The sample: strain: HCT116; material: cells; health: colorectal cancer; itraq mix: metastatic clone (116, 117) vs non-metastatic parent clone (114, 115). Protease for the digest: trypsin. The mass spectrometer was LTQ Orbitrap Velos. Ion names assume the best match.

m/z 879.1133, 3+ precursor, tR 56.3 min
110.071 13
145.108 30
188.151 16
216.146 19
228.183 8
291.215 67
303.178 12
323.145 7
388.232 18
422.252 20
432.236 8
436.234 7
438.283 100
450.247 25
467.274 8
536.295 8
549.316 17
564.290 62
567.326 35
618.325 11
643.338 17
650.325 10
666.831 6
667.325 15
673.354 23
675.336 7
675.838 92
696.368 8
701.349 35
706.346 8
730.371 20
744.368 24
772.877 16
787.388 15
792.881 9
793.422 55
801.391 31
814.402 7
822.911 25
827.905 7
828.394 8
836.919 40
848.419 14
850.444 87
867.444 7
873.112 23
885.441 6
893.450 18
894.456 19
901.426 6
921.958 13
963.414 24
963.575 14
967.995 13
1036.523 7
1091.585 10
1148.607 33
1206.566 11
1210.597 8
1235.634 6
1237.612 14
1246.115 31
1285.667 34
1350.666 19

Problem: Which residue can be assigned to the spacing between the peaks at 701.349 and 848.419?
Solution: A difference of 147.070 is observed; it matches phenylalanine (F), residue mass 147.068.

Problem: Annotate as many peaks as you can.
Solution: {"y1 +K[+144.1021]": 291.215, "y2 +F": 438.283, "y3 +E": 567.326, "y4 +E": 696.368, "y5 +P": 793.422, "y6 +G": 850.444, "y9 +GAL": 1091.585, "y10 +G": 1148.607, "y11 +H": 1285.667, "y11++": 643.338, "y14++ +DK[+144.1021]D": 894.456, "y15++ +F": 967.995, "y16++ +H": 1036.523, "y19++ +SFN": 1210.597, "b1 +[+144.1021]-A": 216.146, "b2 +S": 303.178, "b3 +F": 450.247, "b4 +N": 564.290, "b5 +H": 701.349, "b6 +F": 848.419, "b8 +DK[+144.1021]": 1235.634, "b8++": 618.325, "b9 +D": 1350.666, "b9++": 675.838, "b10++ +H": 744.368, "b11++ +G": 772.877, "b12++ +G": 801.391, "b14++ +AL": 893.450, "b15++ +G": 921.958, "y3-H2O": 549.316, "b3-H2O": 432.236, "b9-H2O++": 666.831, "b9-NH3++": 667.325, "b12-NH3++": 792.881, "b13-H2O++": 827.905, "b13-NH3++": 828.394, "a1": 188.151, "a3": 422.252, "a4": 536.295, "a5": 673.354, "parent-H2O+++": 873.112, "internal-HGGA": 323.145, "internal-DK[+144.1021]": 388.232, "internal-FDK[+144.1021]D": 650.325, "imm. H": 110.071, "whole tag": 145.108}

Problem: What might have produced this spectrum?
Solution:
#1 [+144.1021]-ASFNHFDK[+144.1021]DHGGALGPEEFK[+144.1021] 99%

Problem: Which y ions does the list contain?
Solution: y1, y2, y3, y4, y5, y6, y9, y10, y11, y14, y15, y16 and y19.

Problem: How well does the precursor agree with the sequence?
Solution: The deviation from the calculated m/z of 879.1137 is -0.4 ppm.